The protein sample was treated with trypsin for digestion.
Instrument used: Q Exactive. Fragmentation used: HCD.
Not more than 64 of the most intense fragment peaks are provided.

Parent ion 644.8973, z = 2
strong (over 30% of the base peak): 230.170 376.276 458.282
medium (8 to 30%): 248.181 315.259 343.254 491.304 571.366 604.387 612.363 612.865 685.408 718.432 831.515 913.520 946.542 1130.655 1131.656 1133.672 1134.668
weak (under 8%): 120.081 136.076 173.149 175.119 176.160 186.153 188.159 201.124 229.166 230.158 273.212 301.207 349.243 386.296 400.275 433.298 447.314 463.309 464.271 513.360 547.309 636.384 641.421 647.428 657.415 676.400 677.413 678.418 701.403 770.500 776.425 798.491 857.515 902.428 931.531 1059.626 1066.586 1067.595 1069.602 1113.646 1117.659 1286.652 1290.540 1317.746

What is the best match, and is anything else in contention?
  [TMT6plex]-LDLNLDK[TMT6plex] | very high

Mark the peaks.
376.276 y(1), 491.304 y(2), 604.387 y(3), 718.432 y(4), 831.515 y(5), 946.542 y(6), 343.254 b(1), 458.282 b(2), 571.366 b(3), 685.408 b(4), 798.491 b(5), 913.520 b(6), 701.403 y(4)-NH3, 315.259 a(1), 657.415 a(4), 770.500 a(5), 636.384 precursor-NH3(2+), 230.170 whole tag